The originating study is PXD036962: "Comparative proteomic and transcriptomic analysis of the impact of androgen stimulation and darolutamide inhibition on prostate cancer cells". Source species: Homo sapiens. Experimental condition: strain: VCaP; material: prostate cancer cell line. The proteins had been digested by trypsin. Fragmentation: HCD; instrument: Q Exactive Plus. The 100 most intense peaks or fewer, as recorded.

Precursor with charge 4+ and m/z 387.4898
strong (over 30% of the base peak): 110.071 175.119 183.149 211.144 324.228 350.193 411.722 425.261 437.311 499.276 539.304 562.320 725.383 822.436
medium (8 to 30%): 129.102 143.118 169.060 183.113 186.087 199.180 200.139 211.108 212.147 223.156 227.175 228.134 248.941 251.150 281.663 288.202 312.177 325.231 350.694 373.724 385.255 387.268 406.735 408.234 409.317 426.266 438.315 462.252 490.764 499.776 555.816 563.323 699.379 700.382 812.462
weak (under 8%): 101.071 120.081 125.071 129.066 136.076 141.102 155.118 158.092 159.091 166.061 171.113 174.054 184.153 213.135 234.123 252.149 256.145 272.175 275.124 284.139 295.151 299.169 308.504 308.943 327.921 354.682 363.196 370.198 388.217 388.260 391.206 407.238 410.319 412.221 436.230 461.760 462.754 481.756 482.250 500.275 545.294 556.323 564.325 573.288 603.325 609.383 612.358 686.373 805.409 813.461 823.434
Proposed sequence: PLLLLGQLHHLHR (prob. 0.99)
Modified residues: none
Error: +2.9 ppm
Bonds covered: 10 of 12
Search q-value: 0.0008
Protein: Probable aminopeptidase NPEPL1 (NPEPL1, Q8NDH3)
Protein positions: 21-33
Species: Homo sapiens
Neutral mass: 1545.930 Da
Residues whose order the peaks leave open: P1-L2, G6-Q7
Annotation: 101.07: immonium Q; 110.07: immonium H; 143.12: int(LG-CO); 158.09: y1-NH3; 171.11: int(LG); 175.12: y1; 183.15: a2; 184.15: a2 isotope; 186.09: int(GQ); 199.18: int(LL-CO); 211.14: b2; 212.15: b2 isotope; 213.14: y3++; 223.16: int(LH-CO); 227.18: int(LL); 251.15: int(LH); 275.12: int(HH); 281.66: y4++; 295.15: y2-NH3; 299.17: int(LGQ); 312.18: y2; 324.23: b3; 325.23: b3 isotope; 350.19: y5++; 350.69: y5++ isotope; 406.74: y6++; 407.24: y6++ isotope; 408.23: y3-NH3; 409.32: a4; 410.32: a4 isotope; 425.26: y3; 426.27: y3 isotope; 436.23: int(GQLH); 437.31: b4; 438.32: b4 isotope; 462.25: y7-NH3++; 462.75: y7-NH3++ isotope; 490.76: y8-NH3++; 499.28: y8++; 499.78: y8++ isotope; 500.28: y8++ 2nd isotope; 545.29: y4-NH3; 555.82: y9++; 556.32: y9++ isotope; 562.32: y4; 563.32: y4 isotope; 564.33: y4 2nd isotope; 609.38: b11-H2O++; 612.36: y10++; 699.38: y5; 700.38: y5 isotope; 812.46: y6; 813.46: y6 isotope